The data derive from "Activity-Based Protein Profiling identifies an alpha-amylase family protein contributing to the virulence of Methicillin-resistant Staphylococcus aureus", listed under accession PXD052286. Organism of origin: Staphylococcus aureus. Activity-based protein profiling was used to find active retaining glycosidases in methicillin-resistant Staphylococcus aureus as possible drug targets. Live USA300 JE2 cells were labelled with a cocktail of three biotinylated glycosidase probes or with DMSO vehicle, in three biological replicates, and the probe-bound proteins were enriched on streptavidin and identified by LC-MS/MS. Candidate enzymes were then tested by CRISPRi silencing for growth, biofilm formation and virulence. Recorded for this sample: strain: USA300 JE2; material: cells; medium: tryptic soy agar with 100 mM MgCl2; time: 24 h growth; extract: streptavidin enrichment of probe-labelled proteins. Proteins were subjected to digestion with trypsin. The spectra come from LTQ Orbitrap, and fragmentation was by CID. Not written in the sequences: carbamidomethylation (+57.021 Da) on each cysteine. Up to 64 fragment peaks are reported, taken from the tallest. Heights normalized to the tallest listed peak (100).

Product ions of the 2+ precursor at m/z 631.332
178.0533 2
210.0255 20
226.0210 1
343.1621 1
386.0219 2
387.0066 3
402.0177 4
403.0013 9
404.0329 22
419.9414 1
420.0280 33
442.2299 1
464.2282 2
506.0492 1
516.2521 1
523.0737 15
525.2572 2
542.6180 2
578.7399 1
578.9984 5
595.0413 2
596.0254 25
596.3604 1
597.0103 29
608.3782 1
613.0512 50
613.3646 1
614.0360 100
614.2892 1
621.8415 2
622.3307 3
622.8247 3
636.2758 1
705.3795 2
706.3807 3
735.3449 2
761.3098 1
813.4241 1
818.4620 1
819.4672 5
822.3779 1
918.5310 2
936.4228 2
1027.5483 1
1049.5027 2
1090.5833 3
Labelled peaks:
ion	m/z
parent-NH3 2+	622.8247
parent-H2O 2+	622.3307
y10	1049.5027
y9	936.4228
y4	464.2282
y10 2+	525.2572
y7	735.3449
b6-H2O	608.3782
y8	822.3779
y6	636.2758
y10-H2O 2+	516.2521
Rank 1: LVINSVGDMASR (0.90)
Formula: C52H92N16O18S
Intensity explained: 6%
Neutral mass: 1260.649 Da
Order not fixed by the main ion series: L1-V2, G7-D8, M9-R12